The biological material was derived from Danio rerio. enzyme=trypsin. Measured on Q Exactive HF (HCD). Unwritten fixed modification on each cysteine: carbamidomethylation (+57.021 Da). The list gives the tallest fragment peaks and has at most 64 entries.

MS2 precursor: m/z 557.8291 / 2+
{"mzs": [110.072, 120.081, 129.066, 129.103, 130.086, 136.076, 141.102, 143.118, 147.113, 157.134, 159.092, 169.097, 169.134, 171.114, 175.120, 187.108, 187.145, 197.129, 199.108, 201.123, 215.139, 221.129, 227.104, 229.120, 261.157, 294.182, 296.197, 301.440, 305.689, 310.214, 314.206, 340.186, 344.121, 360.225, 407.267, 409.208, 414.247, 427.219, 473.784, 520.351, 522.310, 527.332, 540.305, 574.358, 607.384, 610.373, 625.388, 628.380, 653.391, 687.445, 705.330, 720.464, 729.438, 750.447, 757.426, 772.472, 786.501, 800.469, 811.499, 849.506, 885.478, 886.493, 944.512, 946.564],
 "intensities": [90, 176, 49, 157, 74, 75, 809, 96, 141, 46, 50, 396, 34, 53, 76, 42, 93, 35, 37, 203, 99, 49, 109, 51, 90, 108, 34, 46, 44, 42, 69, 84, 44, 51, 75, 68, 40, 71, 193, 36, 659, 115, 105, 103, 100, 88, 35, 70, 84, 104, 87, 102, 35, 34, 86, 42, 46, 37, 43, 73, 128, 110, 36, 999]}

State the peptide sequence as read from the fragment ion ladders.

Precursor: m/z 557.8291; charge: 2+; neutral mass: 1113.644 Da.

In the y series, reading runs from the C-terminus and begins at water plus a proton (19.018):
y1 147.113: +128.095 = K
y2 294.182: +147.069 = F
y3 407.267: +113.085 = L/I
y4 520.351: +113.084 = L/I
y5 607.384: +87.033 = S
y6 720.464: +113.080 = L/I
y7 849.506: +129.042 = E
y8 946.564: +97.058 = P
How far from the last y ion to MH+? 168.09 = a gap consistent with A + P

Result: (168.09 Da)PELSLLFK, incomplete where a mass is shown. Any L could be I.

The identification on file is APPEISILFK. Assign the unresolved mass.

Gap 168.09 -> AP (168.090)
Peptide mass: 1113.643 Da (calculated).

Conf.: 0.99
Fragment assignments: imm. F 120.081; y1-18 129.103; y1-17 130.086; a2 141.102; y1 147.113; b2 169.097; internal PE-28 199.108; internal IS 201.123; internal PE 227.104; y2 294.182; internal ISI-18 296.197; internal ISI 314.206; internal PEI 340.186; y3 407.267; internal PEIS 427.219; y8(2+) 473.784; y4 520.351; y9(2+) 522.310; internal PEISI 540.305; y5 607.384; internal PEISIL 653.391; y6 720.464; y7 849.506; y8 946.564